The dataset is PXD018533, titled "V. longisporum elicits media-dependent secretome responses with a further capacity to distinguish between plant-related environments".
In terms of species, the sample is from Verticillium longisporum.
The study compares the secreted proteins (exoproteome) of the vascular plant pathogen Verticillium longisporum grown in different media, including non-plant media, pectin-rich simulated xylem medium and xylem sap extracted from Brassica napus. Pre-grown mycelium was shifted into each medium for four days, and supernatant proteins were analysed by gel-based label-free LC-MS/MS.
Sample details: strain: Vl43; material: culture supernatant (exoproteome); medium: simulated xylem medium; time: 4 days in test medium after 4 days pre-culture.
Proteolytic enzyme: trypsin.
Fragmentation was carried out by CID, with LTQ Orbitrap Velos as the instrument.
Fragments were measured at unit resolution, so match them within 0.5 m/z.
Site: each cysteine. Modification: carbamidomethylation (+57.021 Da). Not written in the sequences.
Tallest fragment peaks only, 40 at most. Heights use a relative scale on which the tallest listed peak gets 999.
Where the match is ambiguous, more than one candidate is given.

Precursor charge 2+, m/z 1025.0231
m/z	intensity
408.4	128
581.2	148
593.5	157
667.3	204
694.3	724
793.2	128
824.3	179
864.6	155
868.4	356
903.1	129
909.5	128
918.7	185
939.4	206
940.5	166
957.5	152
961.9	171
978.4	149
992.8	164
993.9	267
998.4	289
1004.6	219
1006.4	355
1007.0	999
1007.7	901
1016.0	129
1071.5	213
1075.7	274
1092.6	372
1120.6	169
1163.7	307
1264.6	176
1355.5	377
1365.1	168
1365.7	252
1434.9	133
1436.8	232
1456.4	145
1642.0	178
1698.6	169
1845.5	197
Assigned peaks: y4 (408.4), y6 (593.5), b8-17 (667.3), y7 (694.3), y8 (793.2), y9 (864.6), b10-18 (868.4), y20-18(2+) (909.5), y20(2+) (918.7), b11-18 (939.4), b11 (957.5), y10 (978.4), precursor-18(2+) (1016.0), b12 (1071.5), y11 (1092.6), y12 (1163.7), y13 (1264.6), b15 (1355.5), y14 (1365.7), y15 (1436.8), b18 (1642.0), b19 (1698.6)
Possible identities:
* NVASAGLATTANNAVTNAGFGK (confident)
Modified residues: none | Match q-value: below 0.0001 | Measured neutral mass: 2048.032 Da | Residues the ladder does not order: N1-V2, A3-L7, N17-A18, F20-K22